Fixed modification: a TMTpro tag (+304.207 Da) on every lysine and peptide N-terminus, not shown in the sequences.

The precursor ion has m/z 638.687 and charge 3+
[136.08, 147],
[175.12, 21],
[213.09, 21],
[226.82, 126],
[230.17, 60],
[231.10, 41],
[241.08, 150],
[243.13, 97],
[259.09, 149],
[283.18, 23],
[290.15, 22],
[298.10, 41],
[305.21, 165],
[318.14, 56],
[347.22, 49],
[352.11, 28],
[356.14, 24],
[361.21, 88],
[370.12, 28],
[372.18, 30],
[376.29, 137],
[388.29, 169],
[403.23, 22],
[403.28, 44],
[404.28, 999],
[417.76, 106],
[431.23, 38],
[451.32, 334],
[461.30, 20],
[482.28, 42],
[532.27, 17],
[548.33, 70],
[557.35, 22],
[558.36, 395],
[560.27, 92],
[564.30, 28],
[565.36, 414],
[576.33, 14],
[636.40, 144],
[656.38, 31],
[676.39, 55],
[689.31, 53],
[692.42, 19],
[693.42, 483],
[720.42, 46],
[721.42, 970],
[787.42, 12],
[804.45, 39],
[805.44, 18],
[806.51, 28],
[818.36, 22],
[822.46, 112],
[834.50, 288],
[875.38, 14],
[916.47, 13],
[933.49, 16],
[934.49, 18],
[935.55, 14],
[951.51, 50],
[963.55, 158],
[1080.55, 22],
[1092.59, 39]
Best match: VPGYLEEEGANK
Conf.: confident
Modifications: only the fixed ones; Formula: C73[13C]14H138N16[15N]4O27; Calculated monoisotopic mass: 1913.0391 Da; Share of listed intensity explained: 84%; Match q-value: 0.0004; Order not shown by the fragments: P2-G3
Fragment matches:
- y1 +K, 451.32
- y2 +N, 565.36
- y2^2+, 283.18
- y3 +A, 636.40
- y4 +G, 693.42
- y4^2+, 347.22
- y5 +E, 822.46
- y6 +E, 951.51
- y7 +E, 1080.55
- b1 +V, 404.28
- b3 +PG, 558.36
- b4 +Y, 721.42
- b5 +L, 834.50
- b6 +E, 963.55
- b7 +E, 1092.59
- y2-NH3, 548.33
- y4-NH3, 676.39
- y5-H2O, 804.45
- y5-NH3, 805.44
- y6-H2O, 933.49
- y6-NH3, 934.49
- a1, 376.29
- a5, 806.51
- a6, 935.55
- internal-EE-CO, 231.10
- internal-EE-H2O, 241.08
- internal-LE, 243.13
- internal-EE, 259.09
- internal-PGY, 318.14
- internal-LEE, 372.18
- internal-PGYL, 431.23
- internal-PGYLE, 560.27
- internal-PGYLEE, 689.31
- imm Y, 136.08
- whole tag, 305.21

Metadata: The enzyme used for digestion was trypsin. The data come from Orbitrap Fusion Lumos.